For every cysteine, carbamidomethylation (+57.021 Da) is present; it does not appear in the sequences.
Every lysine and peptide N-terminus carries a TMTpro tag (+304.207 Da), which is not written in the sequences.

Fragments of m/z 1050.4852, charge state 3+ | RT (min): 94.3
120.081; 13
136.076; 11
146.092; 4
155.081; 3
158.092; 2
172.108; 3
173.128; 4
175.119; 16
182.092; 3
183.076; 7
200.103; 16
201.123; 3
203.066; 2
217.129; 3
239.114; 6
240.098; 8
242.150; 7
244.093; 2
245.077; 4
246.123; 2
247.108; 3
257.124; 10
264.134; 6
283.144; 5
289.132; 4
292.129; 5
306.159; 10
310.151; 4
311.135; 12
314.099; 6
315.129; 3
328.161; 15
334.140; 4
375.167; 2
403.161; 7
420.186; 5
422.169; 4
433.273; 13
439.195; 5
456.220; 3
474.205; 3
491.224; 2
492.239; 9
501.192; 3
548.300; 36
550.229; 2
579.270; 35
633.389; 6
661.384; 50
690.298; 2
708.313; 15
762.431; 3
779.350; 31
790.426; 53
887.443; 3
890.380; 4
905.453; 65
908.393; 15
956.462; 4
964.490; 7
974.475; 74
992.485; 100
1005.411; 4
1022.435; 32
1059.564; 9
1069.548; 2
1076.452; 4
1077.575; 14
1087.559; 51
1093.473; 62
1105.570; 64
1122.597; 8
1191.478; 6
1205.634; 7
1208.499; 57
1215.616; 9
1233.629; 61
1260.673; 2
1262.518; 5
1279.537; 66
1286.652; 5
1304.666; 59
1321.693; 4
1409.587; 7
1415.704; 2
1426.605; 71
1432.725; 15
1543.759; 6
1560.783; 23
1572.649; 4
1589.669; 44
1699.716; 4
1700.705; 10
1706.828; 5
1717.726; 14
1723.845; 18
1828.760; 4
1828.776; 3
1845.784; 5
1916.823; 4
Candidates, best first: {"QDLEDSLQAQQYFADANEAESWMR": 0.99}
Precursor error: -1.0 ppm
Explained intensity: 93%
Observed mass: 3148.434 Da
Order not fixed by the main ion series: none
Interpreted peaks: 992.49 = b6, 974.48 = b6-H2O, 1426.61 = y12, 1279.54 = y11, 905.45 = b5, 1105.57 = b7, 1093.47 = y9, 1233.63 = b8, 1304.67 = b9, 1208.50 = y10, 790.43 = b4, 1087.56 = b7-H2O, 661.38 = b3, 1589.67 = y13, 548.30 = b2, 579.27 = y4, 1022.44 = y8, 779.35 = y6, 1560.78 = b11, 1723.85 = b12, 175.12 = y1, 200.10 = internal-QA, 1432.73 = b10, 908.39 = y7, 328.16 = internal-QAQ, 708.31 = y5, 1077.58 = a7, 1717.73 = y14, 433.27 = b1, 120.08 = immonium F, 136.08 = immonium Y, 306.16 = y2, 257.12 = internal-QQ, 1700.71 = y14-NH3, 1215.62 = b8-H2O, 492.24 = y3, 1205.63 = a8, 964.49 = a6, 1409.59 = y12-NH3, 242.15 = internal-LQ, 403.16 = internal-ESW, 633.39 = a3, 264.13 = internal-QY-CO, 1191.48 = y10-NH3, 1543.76 = b11-NH3, 1286.65 = b9-H2O, 439.20 = internal-QYF, 1262.52 = y11-NH3, 1845.78 = y15, 420.19 = internal-QQY, 292.13 = internal-QY, 1706.83 = b12-NH3, 1005.41 = y8-NH3, 1916.82 = y16, 1572.65 = y13-NH3, 289.13 = y2-NH3, 1828.76 = y15-NH3, 890.38 = y7-H2O, 1076.45 = y9-NH3, 173.13 = internal-SL-CO, 245.08 = internal-ED, 1699.72 = y14-H2O, 334.14 = internal-FAD, 887.44 = b5-H2O, 201.12 = internal-SL, 762.43 = a4, 315.13 = internal-ANE, 172.11 = internal-QA-CO, 456.22 = internal-QAQQ, 1415.70 = b10-NH3, 690.30 = y5-H2O, 491.22 = internal-AQQY, 244.09 = internal-NE, 158.09 = y1-NH3, 203.07 = internal-DS

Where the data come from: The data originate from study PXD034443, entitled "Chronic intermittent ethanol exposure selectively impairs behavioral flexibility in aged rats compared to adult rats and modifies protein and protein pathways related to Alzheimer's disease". The biological source of the sample is Rattus norvegicus. Conditions of this sample: material: hippocampus; time: young adult (8 weeks old at start); tmt mix: ethanol gavage and water gavage rats; fraction: 12. Digestion protease: trypsin. What were the spectra measured on? Q Exactive HF.